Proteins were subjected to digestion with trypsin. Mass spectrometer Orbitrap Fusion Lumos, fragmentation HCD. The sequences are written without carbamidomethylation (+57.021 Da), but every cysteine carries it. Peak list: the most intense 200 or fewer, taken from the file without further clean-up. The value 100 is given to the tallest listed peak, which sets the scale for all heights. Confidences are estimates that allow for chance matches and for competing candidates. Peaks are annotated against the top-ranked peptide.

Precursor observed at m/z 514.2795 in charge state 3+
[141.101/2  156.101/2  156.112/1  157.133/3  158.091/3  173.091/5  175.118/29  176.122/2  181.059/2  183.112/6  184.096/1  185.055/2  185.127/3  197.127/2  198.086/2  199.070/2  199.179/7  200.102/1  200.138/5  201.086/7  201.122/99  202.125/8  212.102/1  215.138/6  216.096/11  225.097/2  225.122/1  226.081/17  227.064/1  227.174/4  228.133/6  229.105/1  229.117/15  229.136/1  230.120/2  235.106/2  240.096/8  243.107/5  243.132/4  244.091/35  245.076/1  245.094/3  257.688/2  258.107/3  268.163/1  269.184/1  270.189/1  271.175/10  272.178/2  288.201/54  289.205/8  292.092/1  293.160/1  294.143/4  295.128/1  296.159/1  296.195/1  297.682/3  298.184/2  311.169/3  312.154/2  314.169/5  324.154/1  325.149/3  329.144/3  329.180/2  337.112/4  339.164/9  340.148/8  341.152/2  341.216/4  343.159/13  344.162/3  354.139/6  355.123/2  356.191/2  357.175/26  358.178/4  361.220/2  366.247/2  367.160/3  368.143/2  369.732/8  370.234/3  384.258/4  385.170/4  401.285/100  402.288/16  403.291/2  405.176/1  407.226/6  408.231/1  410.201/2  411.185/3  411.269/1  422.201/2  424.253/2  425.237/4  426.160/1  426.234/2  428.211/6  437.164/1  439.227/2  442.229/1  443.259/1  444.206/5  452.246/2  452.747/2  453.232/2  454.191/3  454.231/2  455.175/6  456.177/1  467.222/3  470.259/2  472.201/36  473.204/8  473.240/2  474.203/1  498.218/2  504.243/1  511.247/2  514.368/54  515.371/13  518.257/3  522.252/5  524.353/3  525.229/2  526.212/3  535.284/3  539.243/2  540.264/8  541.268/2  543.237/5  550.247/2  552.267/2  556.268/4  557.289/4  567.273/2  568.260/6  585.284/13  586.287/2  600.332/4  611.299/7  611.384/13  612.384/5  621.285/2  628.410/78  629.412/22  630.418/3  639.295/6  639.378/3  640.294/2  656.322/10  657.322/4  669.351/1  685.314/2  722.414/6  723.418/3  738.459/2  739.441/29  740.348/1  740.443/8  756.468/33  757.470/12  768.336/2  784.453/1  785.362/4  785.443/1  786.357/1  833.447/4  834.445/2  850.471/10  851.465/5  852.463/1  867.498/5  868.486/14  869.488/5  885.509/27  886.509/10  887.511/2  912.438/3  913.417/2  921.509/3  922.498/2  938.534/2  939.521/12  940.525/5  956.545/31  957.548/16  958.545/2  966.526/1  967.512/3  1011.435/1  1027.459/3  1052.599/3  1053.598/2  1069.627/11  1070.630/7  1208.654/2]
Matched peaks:
mz,ion
175.118,y1+ +R
288.201,y2+ +L
401.285,y3+ +I
257.688,y4++ +L
628.410,y5+ +N
756.468,y6+ +Q
885.509,y7+ +E
443.259,y7++
956.545,y8+ +A
1069.627,y9+ +L
229.117,b2+ +DL
343.159,b3+ +N
472.201,b4+ +E
585.284,b5+ +L
656.322,b6+ +A
785.362,b7+ +E
913.417,b8+ +Q
1027.459,b9+ +N
158.091,y1-NH3+
270.189,y2-H2O+
271.175,y2-NH3+
384.258,y3-NH3+
611.384,y5-NH3+
739.441,y6-NH3+
867.498,y7-H2O+
868.486,y7-NH3+
938.534,y8-H2O+
939.521,y8-NH3+
470.259,y8-NH3++
1052.599,y9-NH3+
325.149,b3-H2O+
454.191,b4-H2O+
455.175,b4-NH3+
567.273,b5-H2O+
568.260,b5-NH3+
639.295,b6-NH3+
768.336,b7-NH3+
201.122,a2+
444.206,a4+
557.289,a5+
157.133,internal LA-CO
173.091,internal AE-CO
185.127,internal LA
199.179,internal LI-CO
200.138,internal LN-CO
201.086,internal AE
215.138,internal EL-CO
216.096,internal NE-CO
225.122,internal EL-H2O
226.081,internal NE-H2O
227.174,internal LI
228.133,internal LN
240.096,internal EQ-H2O
243.107,internal QN
243.132,internal EL
244.091,internal NE
258.107,internal EQ
296.159,internal ELA-H2O
314.169,internal ELA
329.144,internal AEQ
339.164,internal LNE-H2O
341.216,internal NLI
356.191,internal QNL
357.175,internal LNE
428.211,internal NELA
442.229,internal LAEQ
176.122,y1+ M+1
202.125,a2+ M+1
229.136,internal LN M+1
230.120,b2+ M+1
245.094,internal NE M+1
272.178,y2-NH3+ M+1
289.205,y2+ M+1
344.162,b3+ M+1
358.178,internal LNE M+1
402.288,y3+ M+1
403.291,y3+ M+2
456.177,b4-NH3+ M+1
473.204,b4+ M+1
474.203,b4+ M+2
586.287,b5+ M+1
612.384,y5-NH3+ M+1
629.412,y5+ M+1
630.418,y5+ M+2
640.294,b6-NH3+ M+1
657.322,b6+ M+1
740.443,y6-NH3+ M+1
757.470,y6+ M+1
869.488,y7-NH3+ M+1
886.509,y7+ M+1
887.511,y7+ M+2
940.525,y8-NH3+ M+1
957.548,y8+ M+1
958.545,y8+ M+2
1053.598,y9-NH3+ M+1
1070.630,y9+ M+1
Proposed peptide: DLNELAEQNLILR, 99%
Elemental formula: C66H113N19O23 | Calculated monoisotopic mass: 1539.8257 Da | Cleavages seen: 11 of 12 | Order not fixed by the main ion series: D1-L2